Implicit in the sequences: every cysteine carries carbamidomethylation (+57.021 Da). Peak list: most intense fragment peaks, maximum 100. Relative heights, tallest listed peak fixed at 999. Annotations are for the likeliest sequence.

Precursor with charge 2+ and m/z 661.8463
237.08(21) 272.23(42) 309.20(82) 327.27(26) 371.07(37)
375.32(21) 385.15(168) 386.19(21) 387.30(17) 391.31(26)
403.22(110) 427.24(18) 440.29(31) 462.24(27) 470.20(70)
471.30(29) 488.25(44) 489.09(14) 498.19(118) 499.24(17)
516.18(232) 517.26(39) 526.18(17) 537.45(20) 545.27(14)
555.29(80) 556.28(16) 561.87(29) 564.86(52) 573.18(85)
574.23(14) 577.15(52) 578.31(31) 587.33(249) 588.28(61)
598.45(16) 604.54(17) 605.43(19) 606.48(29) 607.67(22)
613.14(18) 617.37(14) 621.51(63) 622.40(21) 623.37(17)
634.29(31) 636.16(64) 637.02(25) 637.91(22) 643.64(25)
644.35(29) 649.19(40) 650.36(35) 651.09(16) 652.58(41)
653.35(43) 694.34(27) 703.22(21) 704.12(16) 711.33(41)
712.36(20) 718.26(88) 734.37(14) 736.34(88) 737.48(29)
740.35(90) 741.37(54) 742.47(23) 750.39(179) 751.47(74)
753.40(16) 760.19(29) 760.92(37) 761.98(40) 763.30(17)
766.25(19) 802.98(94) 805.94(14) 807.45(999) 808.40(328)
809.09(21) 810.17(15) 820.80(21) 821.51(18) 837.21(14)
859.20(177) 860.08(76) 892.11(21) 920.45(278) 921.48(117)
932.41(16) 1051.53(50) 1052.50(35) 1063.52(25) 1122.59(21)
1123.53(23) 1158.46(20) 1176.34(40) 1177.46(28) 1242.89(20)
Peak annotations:
807.45: y7
808.40: y7 isotope
920.45: y8
587.33: y5
516.18: b5
750.39: y6
385.15: b4-H2O
498.19: b5-H2O
921.48: y8 isotope
403.22: b4
718.26: b7-H2O
736.34: b7
573.18: b6
555.29: b6-H2O
751.47: y6 isotope
588.28: y5 isotope
1051.53: y9
488.25: a5
272.23: b3
517.26: b5 isotope
1052.50: y9 isotope
737.48: b7 isotope
561.87: y10^2
391.31: y3
1063.52: b10
1122.59: y10
386.19: b4-H2O isotope
499.24: b5-H2O isotope
556.28: b6-H2O isotope
932.41: b9
574.23: b6 isotope
Peptide call: EAAMIGYPVMIK
Reliability: very strong
Modified residues: none
Elemental formula: C60H99N13O16S2
Precursor neutral mass: 1321.678 Da
Residues whose order the peaks leave open: E1-A2, P8-V9, I11-K12

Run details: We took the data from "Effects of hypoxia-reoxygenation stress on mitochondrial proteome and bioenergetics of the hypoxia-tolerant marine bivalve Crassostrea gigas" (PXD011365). The specimen is from Magallana gigas. Sample conditions: material: gill mitochondria; extract: phosphoprotein-enriched mitochondrial proteins. Enzymatic digestion was performed using trypsin. The fragment scans are low resolution (about ±0.5 m/z).